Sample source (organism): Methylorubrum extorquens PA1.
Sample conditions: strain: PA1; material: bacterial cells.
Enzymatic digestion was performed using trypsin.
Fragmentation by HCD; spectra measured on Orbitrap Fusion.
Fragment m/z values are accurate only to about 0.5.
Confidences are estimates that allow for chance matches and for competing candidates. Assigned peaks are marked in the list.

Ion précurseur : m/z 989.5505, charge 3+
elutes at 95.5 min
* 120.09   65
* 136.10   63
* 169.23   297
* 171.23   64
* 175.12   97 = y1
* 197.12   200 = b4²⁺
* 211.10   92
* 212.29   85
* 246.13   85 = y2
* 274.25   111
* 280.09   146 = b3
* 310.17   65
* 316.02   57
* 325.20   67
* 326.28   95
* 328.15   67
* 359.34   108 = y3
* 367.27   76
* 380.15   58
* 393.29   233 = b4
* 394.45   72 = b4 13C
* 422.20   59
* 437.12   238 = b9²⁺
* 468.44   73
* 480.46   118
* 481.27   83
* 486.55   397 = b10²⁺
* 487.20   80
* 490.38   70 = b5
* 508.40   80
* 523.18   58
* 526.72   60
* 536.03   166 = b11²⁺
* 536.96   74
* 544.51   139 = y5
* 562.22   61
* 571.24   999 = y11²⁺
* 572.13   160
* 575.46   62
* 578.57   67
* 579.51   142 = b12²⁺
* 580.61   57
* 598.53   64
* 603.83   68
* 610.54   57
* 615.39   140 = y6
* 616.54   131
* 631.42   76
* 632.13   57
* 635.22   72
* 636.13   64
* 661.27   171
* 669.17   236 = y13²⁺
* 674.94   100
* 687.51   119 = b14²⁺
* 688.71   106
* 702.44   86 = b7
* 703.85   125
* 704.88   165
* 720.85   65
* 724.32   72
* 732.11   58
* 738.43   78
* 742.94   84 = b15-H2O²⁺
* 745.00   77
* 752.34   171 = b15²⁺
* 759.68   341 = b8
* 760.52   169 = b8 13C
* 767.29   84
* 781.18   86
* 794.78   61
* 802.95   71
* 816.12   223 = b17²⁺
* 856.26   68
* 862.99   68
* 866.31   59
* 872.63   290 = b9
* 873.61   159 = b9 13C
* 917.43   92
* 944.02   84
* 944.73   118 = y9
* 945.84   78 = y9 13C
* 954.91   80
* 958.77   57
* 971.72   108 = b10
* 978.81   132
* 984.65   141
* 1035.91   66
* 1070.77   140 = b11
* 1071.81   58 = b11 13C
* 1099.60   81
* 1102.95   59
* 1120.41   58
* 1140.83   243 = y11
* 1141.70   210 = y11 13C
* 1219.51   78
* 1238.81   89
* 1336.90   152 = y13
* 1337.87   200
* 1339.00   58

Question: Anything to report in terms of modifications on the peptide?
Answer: The answer is no.

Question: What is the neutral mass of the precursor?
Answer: The value is 2965.630 Da, the product of (m/z − 1.00728) and 3.

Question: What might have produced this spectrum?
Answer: AHAIPLVGIVVSESEGAPVPVETVAGQIAR (secure)

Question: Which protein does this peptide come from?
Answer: ATP-dependent dethiobiotin synthetase BioD (bioD, A0A2N9AS88), residues 173 to 202.

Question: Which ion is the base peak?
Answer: m/z 571.24 is assigned as y11²⁺, that is, the last 11 residues (PVETVAGQIAR), charge 2+.

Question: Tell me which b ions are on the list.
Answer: b3, b4, b5, b7, b8, b9, b10, b11, b12, b14, b15 and b17.